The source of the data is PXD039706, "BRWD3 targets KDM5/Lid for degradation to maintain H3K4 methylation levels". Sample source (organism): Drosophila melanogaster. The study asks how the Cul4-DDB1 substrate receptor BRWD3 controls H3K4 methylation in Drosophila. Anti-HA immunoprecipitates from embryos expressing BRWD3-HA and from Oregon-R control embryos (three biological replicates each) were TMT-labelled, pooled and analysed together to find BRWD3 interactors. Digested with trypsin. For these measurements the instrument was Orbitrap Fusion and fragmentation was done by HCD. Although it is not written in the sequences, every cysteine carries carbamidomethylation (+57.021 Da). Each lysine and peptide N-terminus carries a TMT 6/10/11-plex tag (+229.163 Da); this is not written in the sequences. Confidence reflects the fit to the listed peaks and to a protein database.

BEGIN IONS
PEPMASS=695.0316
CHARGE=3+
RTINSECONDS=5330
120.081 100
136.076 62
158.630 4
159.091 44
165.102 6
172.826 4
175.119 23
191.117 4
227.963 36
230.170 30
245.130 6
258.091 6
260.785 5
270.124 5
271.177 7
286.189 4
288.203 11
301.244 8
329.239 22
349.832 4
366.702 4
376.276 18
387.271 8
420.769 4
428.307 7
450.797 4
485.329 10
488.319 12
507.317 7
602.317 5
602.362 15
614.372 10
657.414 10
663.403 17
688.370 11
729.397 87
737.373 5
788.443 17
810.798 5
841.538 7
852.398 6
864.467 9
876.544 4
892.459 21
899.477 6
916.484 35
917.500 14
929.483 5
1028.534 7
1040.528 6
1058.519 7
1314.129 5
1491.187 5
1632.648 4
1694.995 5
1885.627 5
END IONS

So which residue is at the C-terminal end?
R = arginine.

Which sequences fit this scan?
* VVGEDYFQQWNTVLR | secure, 99%

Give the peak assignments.
120.081 is imm F, 136.076 is imm Y, 159.091 is imm W, 175.119 is y1, 230.170 is intact tag, 271.177 is y2-NH3, 288.203 is y2, 301.244 is a1, 329.239 is b1, 387.271 is y3, 428.307 is b2, 485.329 is b3, 488.319 is y4, 602.362 is y5, 614.372 is b4, 729.397 is b5, 788.443 is y6, 864.467 is a6, 892.459 is b6, 899.477 is y7-NH3

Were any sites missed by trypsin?
None present.

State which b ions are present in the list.
b1, b2, b3, b4, b5 and b6.